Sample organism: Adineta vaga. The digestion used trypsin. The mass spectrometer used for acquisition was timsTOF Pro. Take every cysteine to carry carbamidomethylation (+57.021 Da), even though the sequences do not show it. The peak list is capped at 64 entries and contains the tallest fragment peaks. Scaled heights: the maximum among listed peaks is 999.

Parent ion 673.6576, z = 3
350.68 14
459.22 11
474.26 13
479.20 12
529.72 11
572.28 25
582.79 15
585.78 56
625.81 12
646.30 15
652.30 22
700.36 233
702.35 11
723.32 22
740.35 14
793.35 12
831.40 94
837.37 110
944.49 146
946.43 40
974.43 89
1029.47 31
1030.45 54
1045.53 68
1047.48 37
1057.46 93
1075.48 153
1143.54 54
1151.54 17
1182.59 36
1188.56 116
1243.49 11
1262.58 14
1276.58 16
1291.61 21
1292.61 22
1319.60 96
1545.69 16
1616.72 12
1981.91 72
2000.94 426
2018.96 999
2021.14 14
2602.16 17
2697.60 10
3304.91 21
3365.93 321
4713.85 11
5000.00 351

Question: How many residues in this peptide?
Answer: A total of 17 residues.

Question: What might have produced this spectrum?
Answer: RACAYTNHTLMPEAVER
Conf.: 99%
Close rivals: nothing close

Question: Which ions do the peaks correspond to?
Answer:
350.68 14 none
459.22 11 b4
474.26 13 y4
479.20 12 b8-NH3(2+)
529.72 11 b9-NH3(2+)
572.28 25 none
582.79 15 y10-H2O(2+)
585.78 56 b10-H2O(2+)
625.81 12 none
646.30 15 none
652.30 22 none
700.36 233 y6
702.35 11 none
723.32 22 b6
740.35 14 none
793.35 12 none
831.40 94 y7
837.37 110 b7
944.49 146 y8
946.43 40 a8
974.43 89 b8
1029.47 31 none
1030.45 54 none
1045.53 68 y9
1047.48 37 a9
1057.46 93 b9-H2O
1075.48 153 b9
1143.54 54 none
1151.54 17 none
1182.59 36 y10
1188.56 116 b10
1243.49 11 none
1262.58 14 none
1276.58 16 none
1291.61 21 a11
1292.61 22 a11 isotope
1319.60 96 b11
1545.69 16 b13
1616.72 12 b14
1981.91 72 none
2000.94 426 none
2018.96 999 parent
2021.14 14 none
2602.16 17 none
2697.60 10 none
3304.91 21 none
3365.93 321 none
4713.85 11 none
5000.00 351 none

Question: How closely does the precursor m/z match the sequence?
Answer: Calculated m/z 673.6560 implies an error of +2.4 ppm.

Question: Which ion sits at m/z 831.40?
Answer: The peak at m/z 831.40 is assigned to y7, which represents the last 7 residues (MPEAVER), charge 1+.